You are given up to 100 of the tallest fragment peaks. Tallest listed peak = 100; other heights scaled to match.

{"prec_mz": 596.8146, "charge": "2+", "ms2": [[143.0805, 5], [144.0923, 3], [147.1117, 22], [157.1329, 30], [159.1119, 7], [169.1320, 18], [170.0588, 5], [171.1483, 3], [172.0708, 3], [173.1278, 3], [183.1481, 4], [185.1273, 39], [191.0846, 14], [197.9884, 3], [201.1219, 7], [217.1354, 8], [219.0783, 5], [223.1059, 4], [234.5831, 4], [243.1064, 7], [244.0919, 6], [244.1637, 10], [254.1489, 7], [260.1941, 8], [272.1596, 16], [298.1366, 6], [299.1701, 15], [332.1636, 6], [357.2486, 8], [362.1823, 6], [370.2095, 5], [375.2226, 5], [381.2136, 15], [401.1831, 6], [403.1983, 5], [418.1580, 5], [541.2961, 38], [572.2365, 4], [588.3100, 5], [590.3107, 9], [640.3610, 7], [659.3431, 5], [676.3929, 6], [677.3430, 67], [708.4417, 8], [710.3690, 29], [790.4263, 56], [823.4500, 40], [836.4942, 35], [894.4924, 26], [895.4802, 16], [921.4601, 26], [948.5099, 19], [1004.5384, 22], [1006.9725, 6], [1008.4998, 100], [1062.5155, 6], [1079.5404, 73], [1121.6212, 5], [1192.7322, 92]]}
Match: IASMLSSQDLK
Posterior probability: 0.99
Monoisotopic mass: 1191.6169 Da; Precursor error: -1.9 ppm; Cleavages seen: 9 of 10; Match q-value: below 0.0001; Species: Homo sapiens; Precursor neutral mass: 1191.615 Da; Specificity: one end was not made by the enzyme; Residues the ladder does not order: S7-Q8
Annotated peaks: 147.1117 is y1 | 157.1329 is a2 | 173.1278 is internal LS-CO | 185.1273 is b2 | 191.0846 is internal SM-CO | 201.1219 is internal LS | 219.0783 is internal SM | 244.0919 is internal QD | 244.1637 is a3 | 254.1489 is b3-H2O | 260.1941 is y2 | 272.1596 is b3 | 332.1636 is internal SML | 375.2226 is y3 | 403.1983 is b4 | 590.3107 is y5 | 677.3430 is y6 | 790.4263 is y7 | 921.4601 is y8 | 1008.4998 is y9 | 1062.5155 is y10-NH3 | 1079.5404 is y10

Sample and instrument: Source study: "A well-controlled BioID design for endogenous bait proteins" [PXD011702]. The sample was obtained from Homo sapiens. Experimental condition: strain: HCT116; material: cells; treatment: doxorubicin and biotin; dose: doxorubicin 1 µM; biotin 50 µM; time: 24 h; medium: McCoy's 5A with dialyzed FBS; extract: streptavidin enrichment of biotinylated proteins. Protease used: trypsin. The mass spectrometer used for acquisition was Q Exactive. Fragments with a clear isotope pattern were recalculated as singly charged ions.